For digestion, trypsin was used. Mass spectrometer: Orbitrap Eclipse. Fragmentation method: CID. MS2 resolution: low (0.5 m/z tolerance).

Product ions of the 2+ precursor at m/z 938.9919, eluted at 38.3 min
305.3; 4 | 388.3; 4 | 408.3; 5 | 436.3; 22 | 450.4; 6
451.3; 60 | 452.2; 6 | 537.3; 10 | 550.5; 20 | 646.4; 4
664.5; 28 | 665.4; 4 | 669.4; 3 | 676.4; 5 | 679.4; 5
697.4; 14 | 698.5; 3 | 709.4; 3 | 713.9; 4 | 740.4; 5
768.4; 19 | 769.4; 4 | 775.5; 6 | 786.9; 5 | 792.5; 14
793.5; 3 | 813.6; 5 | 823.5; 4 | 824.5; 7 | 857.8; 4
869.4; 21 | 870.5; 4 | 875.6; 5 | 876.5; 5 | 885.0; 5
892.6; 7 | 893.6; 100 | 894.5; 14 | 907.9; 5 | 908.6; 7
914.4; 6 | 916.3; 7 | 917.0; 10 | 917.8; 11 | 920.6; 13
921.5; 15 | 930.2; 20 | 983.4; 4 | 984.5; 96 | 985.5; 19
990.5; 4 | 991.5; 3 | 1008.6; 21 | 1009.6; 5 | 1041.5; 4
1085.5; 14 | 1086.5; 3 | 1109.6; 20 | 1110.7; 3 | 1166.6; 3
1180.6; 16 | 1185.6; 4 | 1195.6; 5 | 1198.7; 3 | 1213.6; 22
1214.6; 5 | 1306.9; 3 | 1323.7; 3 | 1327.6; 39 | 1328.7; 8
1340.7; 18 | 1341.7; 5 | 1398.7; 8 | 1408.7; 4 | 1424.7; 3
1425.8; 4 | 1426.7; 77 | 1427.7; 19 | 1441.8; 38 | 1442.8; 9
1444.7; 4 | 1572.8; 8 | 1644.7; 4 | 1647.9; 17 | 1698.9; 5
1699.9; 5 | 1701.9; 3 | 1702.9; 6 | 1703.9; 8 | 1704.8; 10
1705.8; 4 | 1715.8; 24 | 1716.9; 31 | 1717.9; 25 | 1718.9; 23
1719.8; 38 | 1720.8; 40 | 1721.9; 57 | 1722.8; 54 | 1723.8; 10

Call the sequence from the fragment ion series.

With m/z 938.9919 and charge 2+, the precursor has a neutral mass of 1875.969 Da.

y ions, from the C-terminus, starting at water plus a proton (19.018):
y1 451.3: +432.3 = K(+304.21)
y2 550.5: +99.2 = V
y3 664.5: +114.0 = N
y4 792.5: +128.0 = Q
y5 893.6: +101.1 = T
y6 1008.6: +115.0 = D
y7 1109.6: +101.0 = T
y8 1180.6: +71.0 = A
y9 1340.7: +160.1 = C(+57.02)
y10 1441.8: +101.1 = T
From the final y ion to the full peptide (MH+): 435.2 = M with the terminal +304.21

b series (read from the N-terminus; start 1.007, a proton):
b1 436.3: +435.3 = M with the terminal +304.21
b2 537.3: +101.0 = T
b3 697.4: +160.1 = C(+57.02)
b4 768.4: +71.0 = A
b5 869.4: +101.0 = T
b6 984.5: +115.1 = D
b7 1085.5: +101.0 = T
b8 1213.6: +128.1 = Q
b9 1327.6: +114.0 = N
b10 1426.7: +99.1 = V
MH+ less water exceeds the last b ion by 432.3, corresponding to K(+304.21)

The spectrum matches [TMTpro]-MTC[Carbamidomethyl]ATDTQNVK[TMTpro], whose calculated mass is 1875.968 Da.

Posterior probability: 99%
Fragment annotation: a1 at 408.3 | b1 at 436.3 | y1 at 451.3 | y1 M+1 at 452.2 | b2 at 537.3 | y2 at 550.5 | y3-H2O at 646.4 | y3 at 664.5 | y3 M+1 at 665.4 | a3 at 669.4 | b3-H2O at 679.4 | b3 at 697.4 | b3 M+1 at 698.5 | a4 at 740.4 | b4 at 768.4 | b4 M+1 at 769.4 | y4-NH3 at 775.5 | y4 at 792.5 | y4 M+1 at 793.5 | b5 at 869.4 | b5 M+1 at 870.5 | y5-H2O at 875.6 | y5 at 893.6 | y5 M+1 at 894.5 | p-H2O(2+) at 930.2 | b6 at 984.5 | b6 M+1 at 985.5 | y6-H2O at 990.5 | y6 at 1008.6 | y6 M+1 at 1009.6 | b7 at 1085.5 | b7 M+1 at 1086.5 | y7 at 1109.6 | y7 M+1 at 1110.7 | y8 at 1180.6 | a8 at 1185.6 | b8-H2O at 1195.6 | b8 at 1213.6 | b8 M+1 at 1214.6 | y9-NH3 at 1323.7 | b9 at 1327.6 | b9 M+1 at 1328.7 | y9 at 1340.7 | y9 M+1 at 1341.7 | a10 at 1398.7 | b10-H2O at 1408.7 | y10-NH3 at 1424.7 | b10 at 1426.7 | b10 M+1 at 1427.7 | y10 at 1441.8 | y10 M+1 at 1442.8